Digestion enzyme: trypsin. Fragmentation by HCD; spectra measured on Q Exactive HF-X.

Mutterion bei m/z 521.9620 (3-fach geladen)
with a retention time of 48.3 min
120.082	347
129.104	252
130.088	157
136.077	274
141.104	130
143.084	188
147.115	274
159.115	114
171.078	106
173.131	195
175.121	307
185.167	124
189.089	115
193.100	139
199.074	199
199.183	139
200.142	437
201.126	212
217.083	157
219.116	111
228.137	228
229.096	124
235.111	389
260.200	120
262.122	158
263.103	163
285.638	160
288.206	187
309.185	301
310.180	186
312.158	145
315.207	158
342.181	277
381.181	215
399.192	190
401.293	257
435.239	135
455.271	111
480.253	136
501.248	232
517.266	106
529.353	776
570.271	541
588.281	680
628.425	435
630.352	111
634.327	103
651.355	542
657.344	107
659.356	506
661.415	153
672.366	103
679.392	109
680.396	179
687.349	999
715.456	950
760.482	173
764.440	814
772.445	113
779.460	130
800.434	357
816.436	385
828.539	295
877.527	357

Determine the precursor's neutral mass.
Computed: 1562.864 Da. Method: (m/z − 1.00728) × 3.

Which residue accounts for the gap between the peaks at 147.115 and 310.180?
The distance between the peaks is 163.065, which fits the residue mass of tyrosine (Y), 163.063.

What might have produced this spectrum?
RDASASVILNNLYK 0.99

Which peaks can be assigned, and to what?
687.349 -> b7, 764.440 -> y6, 588.281 -> b6, 651.355 -> y5, 570.271 -> b6-H2O, 659.356 -> a7, 877.527 -> y7, 800.434 -> b8, 342.181 -> internal-LNN, 136.077 -> immonium Y, 147.115 -> y1, 129.104 -> y1-H2O, 501.248 -> b5, 310.180 -> y2, 285.638 -> b6-H2O++, 130.088 -> y1-NH3, 772.445 -> a8, 455.271 -> internal-ILNN, 634.327 -> y5-NH3

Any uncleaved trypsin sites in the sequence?
The number of missed sites is 1: after R1.

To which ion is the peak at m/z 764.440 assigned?
m/z 764.440: y6, the last 6 residues (LNNLYK), charge 1+.

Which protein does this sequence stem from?
DNA gyrase subunit A (gyrA, A0AB35FYR5, Leuconostoc gelidum), residues 309 to 322; it is shared, with other genes numbering 2.